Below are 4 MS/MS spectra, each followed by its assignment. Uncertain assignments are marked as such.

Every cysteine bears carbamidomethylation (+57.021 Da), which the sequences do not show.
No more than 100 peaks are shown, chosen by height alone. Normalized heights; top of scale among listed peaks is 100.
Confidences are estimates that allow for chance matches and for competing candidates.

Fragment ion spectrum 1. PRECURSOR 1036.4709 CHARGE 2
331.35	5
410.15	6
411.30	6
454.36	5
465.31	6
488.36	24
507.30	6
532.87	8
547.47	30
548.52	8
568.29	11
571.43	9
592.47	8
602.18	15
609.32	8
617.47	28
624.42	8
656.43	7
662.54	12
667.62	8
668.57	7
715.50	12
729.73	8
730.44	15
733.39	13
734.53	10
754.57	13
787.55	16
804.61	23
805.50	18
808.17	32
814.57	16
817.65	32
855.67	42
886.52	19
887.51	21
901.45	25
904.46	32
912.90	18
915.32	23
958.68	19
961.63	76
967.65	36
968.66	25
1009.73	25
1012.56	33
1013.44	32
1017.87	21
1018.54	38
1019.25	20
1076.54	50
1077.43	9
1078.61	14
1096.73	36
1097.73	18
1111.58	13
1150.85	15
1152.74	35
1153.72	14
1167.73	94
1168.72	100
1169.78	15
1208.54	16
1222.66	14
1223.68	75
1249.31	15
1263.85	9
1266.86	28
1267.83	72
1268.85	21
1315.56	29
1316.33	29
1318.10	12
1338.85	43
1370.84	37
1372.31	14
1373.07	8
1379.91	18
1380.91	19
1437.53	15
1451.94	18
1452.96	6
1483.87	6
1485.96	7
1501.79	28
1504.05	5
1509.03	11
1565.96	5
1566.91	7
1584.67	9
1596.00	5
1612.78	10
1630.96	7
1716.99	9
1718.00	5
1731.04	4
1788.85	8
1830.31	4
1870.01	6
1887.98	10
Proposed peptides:
1. VLDNEMM(ox)FDGSSIEGFVR(+10)	98%
Elemental formula: C82[13C]6H136N18[15N]4O31S2
Residues whose order the peaks leave open: V1-N4, G15-F16
Annotation:
ion	m/z
y4	488.36
y5 +E	617.47
y6 +I	730.44
y7 +S	817.65
y8 +S	904.46
y9 +G	961.63
y10 +D	1076.54
y11 +F	1223.68
y12 +M(ox)	1370.84
y13 +M	1501.79
y14 +E	1630.96
b5	571.43
b9	1111.58
b10 +G	1168.72
b14	1584.67
b16 +GF	1788.85
b17 +V	1887.98
y8-H2O	886.52
y8-NH3	887.51
y13-H2O	1483.87
y14-H2O	1612.78
b14-H2O	1566.91
b17-H2O	1870.01
y10 13C	1077.43
b10 13C	1169.78

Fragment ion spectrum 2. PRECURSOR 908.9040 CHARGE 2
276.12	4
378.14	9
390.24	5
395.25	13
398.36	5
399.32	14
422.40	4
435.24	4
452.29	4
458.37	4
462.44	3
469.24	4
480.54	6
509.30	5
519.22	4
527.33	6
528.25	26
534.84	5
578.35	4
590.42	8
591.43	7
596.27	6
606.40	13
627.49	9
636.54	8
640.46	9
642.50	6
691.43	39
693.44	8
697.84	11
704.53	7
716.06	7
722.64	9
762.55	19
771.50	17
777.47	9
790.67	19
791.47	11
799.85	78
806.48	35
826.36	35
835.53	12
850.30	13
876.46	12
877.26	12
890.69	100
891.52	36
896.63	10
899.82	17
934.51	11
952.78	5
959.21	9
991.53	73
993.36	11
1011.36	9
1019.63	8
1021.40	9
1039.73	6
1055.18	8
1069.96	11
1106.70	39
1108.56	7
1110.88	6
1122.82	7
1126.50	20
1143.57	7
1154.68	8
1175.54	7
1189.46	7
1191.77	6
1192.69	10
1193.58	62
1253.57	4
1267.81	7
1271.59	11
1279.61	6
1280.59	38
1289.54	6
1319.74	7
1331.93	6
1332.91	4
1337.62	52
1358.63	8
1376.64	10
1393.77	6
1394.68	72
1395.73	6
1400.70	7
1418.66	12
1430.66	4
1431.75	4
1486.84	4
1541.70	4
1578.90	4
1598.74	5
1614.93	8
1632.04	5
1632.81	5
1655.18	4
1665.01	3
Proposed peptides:
1. FAGFGGSSDGQDYETIR(+10)	99%
Elemental formula: C72[13C]6H111N17[15N]4O29
Residues whose order the peaks leave open: T15-R17
Annotation:
ion	m/z
y3 +TIR(+10)	399.32
y4 +E	528.25
y5 +Y	691.43
y6 +D	806.48
y7 +Q	934.51
y8 +G	991.53
y9 +D	1106.70
y10 +S	1193.58
y11 +S	1280.59
y12 +G	1337.62
y13 +G	1394.68
y13^2	697.84
y14 +F	1541.70
y14^2	771.50
y15 +G	1598.74
y15^2	799.85
y16^2 +A	835.53
b3 +FAG	276.12
b9	826.36
b11 +GQ	1011.36
b12 +D	1126.50
b13 +Y	1289.54
b14 +E	1418.66
y10-H2O	1175.54
y12-H2O	1319.74
y13-H2O	1376.64
y14-H2O^2	762.55
b6-H2O	519.22
b7-H2O	606.40
b8-H2O	693.44
b11-H2O	993.36
b12-H2O	1108.56
b13-H2O	1271.59
b14-H2O	1400.70
a4	395.25
a5	452.29
a6	509.30
a7	596.27
p-H2O^2	899.82
y13 13C	1395.73

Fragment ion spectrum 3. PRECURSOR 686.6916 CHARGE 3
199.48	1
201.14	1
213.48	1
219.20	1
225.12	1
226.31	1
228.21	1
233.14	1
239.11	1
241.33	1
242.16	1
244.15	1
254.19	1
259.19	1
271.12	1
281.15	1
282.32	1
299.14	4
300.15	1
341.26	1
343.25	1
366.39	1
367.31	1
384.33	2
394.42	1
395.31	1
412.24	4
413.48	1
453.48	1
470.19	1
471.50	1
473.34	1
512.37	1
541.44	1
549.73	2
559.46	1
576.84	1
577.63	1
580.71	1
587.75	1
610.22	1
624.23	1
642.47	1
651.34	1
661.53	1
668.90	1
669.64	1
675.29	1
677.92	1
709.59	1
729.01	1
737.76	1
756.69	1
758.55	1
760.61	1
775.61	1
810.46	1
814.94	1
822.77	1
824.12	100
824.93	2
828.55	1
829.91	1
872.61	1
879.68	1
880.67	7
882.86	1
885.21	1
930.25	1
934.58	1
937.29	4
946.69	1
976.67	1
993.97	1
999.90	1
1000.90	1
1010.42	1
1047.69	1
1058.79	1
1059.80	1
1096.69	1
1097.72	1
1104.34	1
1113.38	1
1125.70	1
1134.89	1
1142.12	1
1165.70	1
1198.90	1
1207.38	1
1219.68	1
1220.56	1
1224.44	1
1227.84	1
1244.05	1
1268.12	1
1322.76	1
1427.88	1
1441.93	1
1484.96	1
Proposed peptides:
1. ANLIPEVPSEEDLSWGR(+10)K(+8)	60%
Annotation:
ion	m/z
y14^2	824.12
y15^2 +I	880.67
y16^2 +L	937.29
b3 +ANL	299.14
b4 +I	412.24
a4	384.33

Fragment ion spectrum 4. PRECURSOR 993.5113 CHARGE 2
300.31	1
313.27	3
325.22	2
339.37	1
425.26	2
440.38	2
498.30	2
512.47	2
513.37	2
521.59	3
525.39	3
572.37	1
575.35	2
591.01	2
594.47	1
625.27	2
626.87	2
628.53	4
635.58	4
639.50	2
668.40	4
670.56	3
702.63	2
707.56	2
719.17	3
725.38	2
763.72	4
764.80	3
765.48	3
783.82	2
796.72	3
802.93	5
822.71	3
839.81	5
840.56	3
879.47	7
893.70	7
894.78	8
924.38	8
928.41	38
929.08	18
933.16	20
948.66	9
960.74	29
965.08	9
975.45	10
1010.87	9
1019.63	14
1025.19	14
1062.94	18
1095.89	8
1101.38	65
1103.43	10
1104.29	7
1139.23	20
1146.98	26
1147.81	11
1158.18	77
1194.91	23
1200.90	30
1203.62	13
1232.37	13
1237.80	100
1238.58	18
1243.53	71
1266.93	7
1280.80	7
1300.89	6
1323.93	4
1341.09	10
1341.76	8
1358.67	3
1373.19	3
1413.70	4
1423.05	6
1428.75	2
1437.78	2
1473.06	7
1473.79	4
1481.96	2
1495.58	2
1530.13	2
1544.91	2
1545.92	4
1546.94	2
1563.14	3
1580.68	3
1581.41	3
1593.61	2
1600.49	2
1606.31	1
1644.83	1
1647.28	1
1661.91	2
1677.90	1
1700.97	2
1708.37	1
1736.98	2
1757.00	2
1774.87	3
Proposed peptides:
1. DITDQLDYEGELGIVIGK(+8)	50%
Annotation:
ion	m/z
y3 +IGK(+8)	325.22
y6 +GIV	594.47
y7 +L	707.56
y9 +GE	893.70
y12 +DYE	1300.89
y13 +L	1413.70
y16^2 +TDQ	879.47
b15	1661.91
b16 +I	1774.87
b6-H2O	668.40
b14-H2O	1544.91

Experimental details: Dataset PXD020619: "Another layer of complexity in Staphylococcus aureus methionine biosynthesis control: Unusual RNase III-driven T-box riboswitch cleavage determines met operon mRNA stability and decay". The specimen is from Staphylococcus aureus subsp. aureus str. Newman. Proteolytic enzyme: trypsin. Expect fragment mass errors of up to 0.5 m/z.